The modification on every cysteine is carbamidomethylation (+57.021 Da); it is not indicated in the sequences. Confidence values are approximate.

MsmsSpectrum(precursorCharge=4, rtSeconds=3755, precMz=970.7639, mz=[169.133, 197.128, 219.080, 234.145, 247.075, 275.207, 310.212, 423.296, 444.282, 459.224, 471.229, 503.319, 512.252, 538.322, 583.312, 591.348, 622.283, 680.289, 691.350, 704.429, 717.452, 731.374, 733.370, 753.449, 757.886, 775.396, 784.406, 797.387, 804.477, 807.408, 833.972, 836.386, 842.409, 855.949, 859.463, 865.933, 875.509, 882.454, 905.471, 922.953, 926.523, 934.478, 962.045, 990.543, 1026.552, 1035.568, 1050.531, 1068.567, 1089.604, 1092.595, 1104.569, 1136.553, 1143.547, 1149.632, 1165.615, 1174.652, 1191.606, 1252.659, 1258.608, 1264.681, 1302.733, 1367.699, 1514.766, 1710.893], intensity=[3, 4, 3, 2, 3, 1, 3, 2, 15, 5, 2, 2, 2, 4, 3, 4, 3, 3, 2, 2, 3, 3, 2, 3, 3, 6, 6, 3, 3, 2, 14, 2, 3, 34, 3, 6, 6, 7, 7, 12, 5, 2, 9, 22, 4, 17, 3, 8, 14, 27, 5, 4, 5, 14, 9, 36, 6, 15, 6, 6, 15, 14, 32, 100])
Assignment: LLPVLLDSKPWEVSSEYNVPVFDYVDASTILDKK (highly likely, 90%)
Elemental formula: C181H279N39O55; Theoretical neutral mass: 3879.0234 Da; Share of listed intensity explained: 57%; Bond coverage: 14 of 33; Protein: Uncharacterized protein (PPAR00522_LOCUS13724, A0A7S0V3E9); Measured neutral mass: 3879.026 Da; Residues the ladder does not order: L1-V4, L5-V13, S14-N18, P20-V21, T29-I30, L31-D32
Identified fragments:
m/z 275.21: y2
m/z 503.32: y4
m/z 717.45: y6
m/z 804.48: y7
m/z 875.51: y8
m/z 990.54: y9
m/z 1089.60: y10
m/z 1252.66: y11
m/z 1367.70: y12
m/z 1514.77: y13
m/z 757.89: y13^2+
m/z 1710.89: y15
m/z 855.95: y15^2+
m/z 905.47: y16^2+
m/z 797.39: y21^3+
m/z 423.30: b4
m/z 1143.55: y20-17^2+
m/z 1174.65: b21-18^2+
m/z 169.13: int(PV-28)
m/z 197.13: int(PV)
m/z 310.21: int(LPV)
m/z 459.22: int(PVFD)
m/z 538.32: int(PVLLD)
m/z 622.28: int(PVFDY)

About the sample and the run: The sample derives from Polytomella sp. SAG 198.80. Conditions of this sample: strain: SAG 198.80; material: cells; medium: HBP medium with butyrate (1 gC/L); time: exponential growth phase. enzyme=trypsin. For these measurements the instrument was Q Exactive HF.